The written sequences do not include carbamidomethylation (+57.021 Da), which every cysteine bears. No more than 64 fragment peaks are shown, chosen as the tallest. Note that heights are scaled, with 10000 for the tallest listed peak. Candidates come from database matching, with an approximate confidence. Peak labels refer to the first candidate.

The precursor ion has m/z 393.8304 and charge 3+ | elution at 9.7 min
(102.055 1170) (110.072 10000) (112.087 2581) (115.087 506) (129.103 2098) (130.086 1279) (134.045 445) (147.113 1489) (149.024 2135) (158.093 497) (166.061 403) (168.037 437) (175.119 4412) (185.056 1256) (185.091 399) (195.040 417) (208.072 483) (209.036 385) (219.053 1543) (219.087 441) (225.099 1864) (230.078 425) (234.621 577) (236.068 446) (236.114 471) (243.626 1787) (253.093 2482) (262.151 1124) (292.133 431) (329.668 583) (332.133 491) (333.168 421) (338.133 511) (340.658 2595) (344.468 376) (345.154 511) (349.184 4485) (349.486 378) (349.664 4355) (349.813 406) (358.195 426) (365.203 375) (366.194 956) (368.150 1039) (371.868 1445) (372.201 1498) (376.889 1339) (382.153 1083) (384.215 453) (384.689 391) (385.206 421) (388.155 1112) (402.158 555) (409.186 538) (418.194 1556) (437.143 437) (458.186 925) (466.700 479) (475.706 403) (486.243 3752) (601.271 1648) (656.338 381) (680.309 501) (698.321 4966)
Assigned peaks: 175.119 [y(1) +R], 262.151 [y(2) +S], 349.184 [y(3) +S], 486.243 [y(4) +H], 243.626 [y(4)(2+)], 601.271 [y(5) +D], 698.321 [y(6) +P], 349.664 [y(6)(2+)], 418.194 [y(7)(2+) +H], 475.706 [y(8)(2+) +D], 230.078 [b(2) +DN], 158.093 [y(1)-17], 234.621 [y(4)-18(2+)], 292.133 [y(5)-18(2+)], 680.309 [y(6)-18], 340.658 [y(6)-18(2+)], 409.186 [y(7)-18(2+)], 466.700 [y(8)-18(2+)], 388.155 [prec-17(3+)], 225.099 [HS internal], 253.093 [DH internal], 110.072 [H immonium], 112.087 [R-17 immonium]
Rank 1: DNDHPDHSSR 99%
Calculated monoisotopic mass: 1178.4701 Da; Matched intensity: 63%; Bond coverage: 8 of 9; From protein: Alpha-(1,6)-fucosyltransferase (FUT8, Q9BYC5); Neutral mass: 1178.469 Da

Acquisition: The sample was sourced from Homo sapiens. Recorded for this sample: material: cell line; strain: SKOV3IP1. Peptides were generated by digestion with trypsin. The method of fragmentation was HCD.